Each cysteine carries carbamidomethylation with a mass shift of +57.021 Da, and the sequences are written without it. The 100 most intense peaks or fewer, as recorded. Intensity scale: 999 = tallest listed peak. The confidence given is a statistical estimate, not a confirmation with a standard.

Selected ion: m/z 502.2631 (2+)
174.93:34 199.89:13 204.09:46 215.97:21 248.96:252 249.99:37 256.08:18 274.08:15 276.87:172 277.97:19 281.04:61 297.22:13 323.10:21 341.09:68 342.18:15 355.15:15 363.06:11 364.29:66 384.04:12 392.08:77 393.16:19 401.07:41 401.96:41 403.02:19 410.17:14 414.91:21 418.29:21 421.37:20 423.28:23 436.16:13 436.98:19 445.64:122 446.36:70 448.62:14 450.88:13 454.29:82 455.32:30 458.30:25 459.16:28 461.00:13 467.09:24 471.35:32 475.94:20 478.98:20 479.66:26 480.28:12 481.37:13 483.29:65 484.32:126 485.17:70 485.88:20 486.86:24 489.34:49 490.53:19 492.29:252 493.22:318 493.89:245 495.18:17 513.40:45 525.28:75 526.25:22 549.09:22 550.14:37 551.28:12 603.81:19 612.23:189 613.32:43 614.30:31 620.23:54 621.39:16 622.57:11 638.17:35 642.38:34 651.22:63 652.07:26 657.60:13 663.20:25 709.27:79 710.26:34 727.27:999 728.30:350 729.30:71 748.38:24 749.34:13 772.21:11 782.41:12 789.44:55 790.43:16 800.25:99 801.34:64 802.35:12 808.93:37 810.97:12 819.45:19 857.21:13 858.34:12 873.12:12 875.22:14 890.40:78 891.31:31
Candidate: LYDSALHGK - 99%
Formula: C45H70N12O14 | Monoisotopic mass: 1002.5134 Da | Error: -1.8 ppm | Backbone bonds with an ion: 7 of 8 | Neutral mass: 1002.512 Da | Residues whose order the peaks leave open: G8-K9
Ion assignments: 204.09 y2, 341.09 y3, 454.29 y4, 525.28 y5, 612.23 y6, 727.27 y7, 890.40 y8, 445.64 y8 2+, 276.87 b2, 392.08 b3, 478.98 b4, 550.14 b5, 663.20 b6, 800.25 b7, 323.10 y3-H2O, 709.27 y7-H2O, 248.96 a2, 493.22 precursor-H2O 2+, 393.16 b3 isotope, 455.32 y4 isotope, 526.25 y5 isotope, 551.28 b5 isotope, 613.32 y6 isotope, 728.30 y7 isotope, 801.34 b7 isotope, 891.31 y8 isotope

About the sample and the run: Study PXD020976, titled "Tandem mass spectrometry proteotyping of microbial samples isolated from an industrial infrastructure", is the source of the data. Microbial isolates from water of two industrial radionuclide storage pools were cultured and identified by tandem mass spectrometry proteotyping (phylopeptidomics). Each isolate proteome was analysed to determine its taxonomy, with no experimental comparison between conditions. Protein digestion was performed with trypsin. Which instrument? LTQ Orbitrap. Low-resolution MS/MS; allow 0.5 m/z on fragment masses.